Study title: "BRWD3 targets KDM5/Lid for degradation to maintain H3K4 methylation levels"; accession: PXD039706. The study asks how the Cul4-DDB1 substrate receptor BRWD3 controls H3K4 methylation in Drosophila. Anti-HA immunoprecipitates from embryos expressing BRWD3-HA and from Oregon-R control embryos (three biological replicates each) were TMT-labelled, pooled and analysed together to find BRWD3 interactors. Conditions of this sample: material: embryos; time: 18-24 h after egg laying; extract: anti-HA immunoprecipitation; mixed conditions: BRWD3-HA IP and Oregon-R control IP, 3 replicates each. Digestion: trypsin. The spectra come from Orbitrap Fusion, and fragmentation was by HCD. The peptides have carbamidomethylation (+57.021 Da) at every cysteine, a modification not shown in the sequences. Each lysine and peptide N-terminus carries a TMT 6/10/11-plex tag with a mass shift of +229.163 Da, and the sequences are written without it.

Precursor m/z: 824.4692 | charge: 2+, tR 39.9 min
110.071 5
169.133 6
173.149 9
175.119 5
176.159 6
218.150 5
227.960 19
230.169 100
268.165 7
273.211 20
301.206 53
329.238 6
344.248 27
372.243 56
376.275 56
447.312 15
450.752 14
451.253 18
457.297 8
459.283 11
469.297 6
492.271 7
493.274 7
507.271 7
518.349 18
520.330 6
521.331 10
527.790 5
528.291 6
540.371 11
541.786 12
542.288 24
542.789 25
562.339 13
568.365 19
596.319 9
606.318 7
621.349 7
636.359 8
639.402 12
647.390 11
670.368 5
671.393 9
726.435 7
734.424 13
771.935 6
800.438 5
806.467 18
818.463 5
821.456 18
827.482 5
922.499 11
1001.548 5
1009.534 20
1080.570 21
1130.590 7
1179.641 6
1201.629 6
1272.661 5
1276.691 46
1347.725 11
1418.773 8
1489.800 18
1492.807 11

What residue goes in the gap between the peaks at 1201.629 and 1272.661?
Measured gap 71.032 versus residue mass 71.037: a match to alanine (A).

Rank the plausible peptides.
AAPVASTSSEAAK
Confidence in the match: 0.99
Other possibilities: none

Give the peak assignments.
230.17 tag ion, 376.28 y1, 372.24 b2, 301.21 b1, 1276.69 y11, 344.25 a2, 1080.57 y9, 1009.53 y8, 273.21 a1, 568.37 b4, 821.46 y6, 518.35 y3, 447.31 y2, 734.42 y5, 639.40 b5, 647.39 y4, 1347.73 y12, 540.37 a4, 922.50 y7, 268.17 int APV, 1130.59 b10, 726.44 b6, 1179.64 y10, 1201.63 b11, 469.30 b3, 1272.66 b12, 827.48 b7, 1001.55 b9

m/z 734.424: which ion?
The signal at m/z 734.424 is annotated y5: the last 5 residues (SEAAK), charge 1+.

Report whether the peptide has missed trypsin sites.
Missed cleavages: none.

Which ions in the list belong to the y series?
y1, y2, y3, y4, y5, y6, y7, y8, y9, y10, y11 and y12.

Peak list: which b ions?
b1, b2, b3, b4, b5, b6, b7, b9, b10, b11 and b12.